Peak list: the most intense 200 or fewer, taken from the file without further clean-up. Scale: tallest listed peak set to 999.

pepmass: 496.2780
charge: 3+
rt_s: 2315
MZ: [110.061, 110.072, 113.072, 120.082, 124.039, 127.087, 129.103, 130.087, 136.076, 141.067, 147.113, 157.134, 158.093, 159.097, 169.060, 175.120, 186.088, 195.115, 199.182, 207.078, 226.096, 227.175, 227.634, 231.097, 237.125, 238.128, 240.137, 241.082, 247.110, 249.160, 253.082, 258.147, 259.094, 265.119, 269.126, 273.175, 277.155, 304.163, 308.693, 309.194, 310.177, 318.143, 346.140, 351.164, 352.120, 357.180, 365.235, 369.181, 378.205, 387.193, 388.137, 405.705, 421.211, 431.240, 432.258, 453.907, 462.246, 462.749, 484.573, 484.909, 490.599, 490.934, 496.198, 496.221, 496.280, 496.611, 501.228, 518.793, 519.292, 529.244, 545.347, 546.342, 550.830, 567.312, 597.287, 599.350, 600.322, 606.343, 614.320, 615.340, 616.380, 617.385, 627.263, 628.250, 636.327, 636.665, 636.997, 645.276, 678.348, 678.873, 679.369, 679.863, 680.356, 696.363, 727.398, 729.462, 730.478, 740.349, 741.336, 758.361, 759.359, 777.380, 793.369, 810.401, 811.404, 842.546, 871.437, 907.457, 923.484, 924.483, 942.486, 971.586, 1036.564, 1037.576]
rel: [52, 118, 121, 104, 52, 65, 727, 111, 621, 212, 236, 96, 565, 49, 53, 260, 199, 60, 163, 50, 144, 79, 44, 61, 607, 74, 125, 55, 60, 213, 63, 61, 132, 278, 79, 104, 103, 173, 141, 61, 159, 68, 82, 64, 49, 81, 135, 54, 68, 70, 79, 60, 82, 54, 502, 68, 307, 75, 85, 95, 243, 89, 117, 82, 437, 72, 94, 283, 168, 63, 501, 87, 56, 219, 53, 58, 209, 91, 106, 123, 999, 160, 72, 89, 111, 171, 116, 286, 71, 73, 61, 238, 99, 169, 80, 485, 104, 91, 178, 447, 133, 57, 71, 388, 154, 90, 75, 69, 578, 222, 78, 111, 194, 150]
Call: KEEEELLALKER
Conf.: firm, 99%
PTMs: none | Chemical formula: C64H111N17O23 | Calculated mass: 1485.8039 Da | Error: +5.6 ppm | Explained intensity: 41% | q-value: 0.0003 | Measured neutral mass: 1485.812 Da | Order not fixed by the main ion series: none
Fragment matches:
ion	m/z
y5	616.38
y1-NH3	158.09
y3	432.26
y4	545.35
y6	729.46
b6	758.36
parent^3	496.28
b5	645.28
y1	175.12
parent-NH3^3	490.60
y11^2	679.86
b6-NH3	741.34
y2	304.16
y5 iso1	617.39
y5^2	308.69
y6^2	365.24
b6 iso1	759.36
b2-H2O	240.14
y10^2	615.34
y8	971.59
y4^2	273.18
b6-H2O	740.35
y10-H2O^2	606.34
y7	842.55
b5-NH3	628.25
parent-NH3^3 iso1	490.93
internal EEE	388.14
b8	942.49
b7	871.44
b5-H2O	627.26
parent^3 iso1	496.61
b3	387.19
y5^2 iso1	309.19
b2	258.15
y5-NH3	599.35
y9^2	550.83
b3-H2O	369.18
y1-NH3 iso1	159.10
Likely co-fragmented peptide: NATYILNEKEYK (3+), giving y1 147.11, b2 186.09, y2 310.18, y4 567.31, y5 696.36, y6 810.40, y7 923.48

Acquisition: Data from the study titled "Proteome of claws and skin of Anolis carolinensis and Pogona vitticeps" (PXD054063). The study's record names Anolis carolinensis and Pogona vitticeps. Sample details: material: back skin. Digest: trypsin. The spectra come from Orbitrap Exploris 480, and fragmentation was by HCD.